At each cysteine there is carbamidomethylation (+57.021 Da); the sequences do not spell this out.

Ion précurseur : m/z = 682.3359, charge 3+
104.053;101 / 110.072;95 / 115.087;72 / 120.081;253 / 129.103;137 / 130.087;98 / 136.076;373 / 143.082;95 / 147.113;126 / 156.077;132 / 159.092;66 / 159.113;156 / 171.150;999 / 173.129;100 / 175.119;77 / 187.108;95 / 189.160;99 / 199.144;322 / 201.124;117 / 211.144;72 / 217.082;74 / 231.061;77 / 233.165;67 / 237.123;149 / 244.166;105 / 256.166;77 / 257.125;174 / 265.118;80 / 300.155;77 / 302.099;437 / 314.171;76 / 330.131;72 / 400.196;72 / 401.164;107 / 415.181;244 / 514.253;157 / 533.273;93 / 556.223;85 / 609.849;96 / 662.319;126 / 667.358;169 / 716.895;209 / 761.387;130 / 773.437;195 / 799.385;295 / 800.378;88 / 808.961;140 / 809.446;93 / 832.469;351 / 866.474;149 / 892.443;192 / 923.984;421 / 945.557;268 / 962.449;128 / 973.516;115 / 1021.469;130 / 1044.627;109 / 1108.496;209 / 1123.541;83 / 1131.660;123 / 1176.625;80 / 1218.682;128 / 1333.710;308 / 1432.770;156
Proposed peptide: TYFIVGTAMVYPEEAEPK, probability 80%; other, probability 20%
Explained peaks:
104.053;101 <Imm-M> / 110.072;95 <unassigned> / 115.087;72 <unassigned> / 120.081;253 <Imm-F> / 129.103;137 <y1-18> / 130.087;98 <y1-17> / 136.076;373 <Imm-Y> / 143.082;95 <unassigned> / 147.113;126 <y1> / 156.077;132 <unassigned> / 159.092;66 <unassigned> / 159.113;156 <unassigned> / 171.150;999 <unassigned> / 173.129;100 <unassigned> / 175.119;77 <unassigned> / 187.108;95 <y3(2+)> / 189.160;99 <unassigned> / 199.144;322 <unassigned> / 201.124;117 <unassigned> / 211.144;72 <unassigned> / 217.082;74 <unassigned> / 231.061;77 <unassigned> / 233.165;67 <unassigned> / 237.123;149 <a2> / 244.166;105 <y2> / 256.166;77 <unassigned> / 257.125;174 <unassigned> / 265.118;80 <b2> / 300.155;77 <unassigned> / 302.099;437 <unassigned> / 314.171;76 <unassigned> / 330.131;72 <unassigned> / 400.196;72 <y7(2+)> / 401.164;107 <unassigned> / 415.181;244 <unassigned> / 514.253;157 <unassigned> / 533.273;93 <unassigned> / 556.223;85 <unassigned> / 609.849;96 <unassigned> / 662.319;126 <unassigned> / 667.358;169 <unassigned> / 716.895;209 <unassigned> / 761.387;130 <unassigned> / 773.437;195 <unassigned> / 799.385;295 <y7> / 800.378;88 <unassigned> / 808.961;140 <unassigned> / 809.446;93 <unassigned> / 832.469;351 <unassigned> / 866.474;149 <unassigned> / 892.443;192 <unassigned> / 923.984;421 <unassigned> / 945.557;268 <unassigned> / 962.449;128 <y8> / 973.516;115 <unassigned> / 1021.469;130 <unassigned> / 1044.627;109 <unassigned> / 1108.496;209 <unassigned> / 1123.541;83 <unassigned> / 1131.660;123 <unassigned> / 1176.625;80 <unassigned> / 1218.682;128 <unassigned> / 1333.710;308 <unassigned> / 1432.770;156 <unassigned>

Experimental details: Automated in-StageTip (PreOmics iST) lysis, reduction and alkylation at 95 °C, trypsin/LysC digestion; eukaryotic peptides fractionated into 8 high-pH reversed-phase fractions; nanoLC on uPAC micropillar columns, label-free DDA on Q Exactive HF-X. The sample: organism: Gallus gallus; fraction: high-pH fraction 7. Digestion: trypsin. The peptide ions were fragmented by HCD.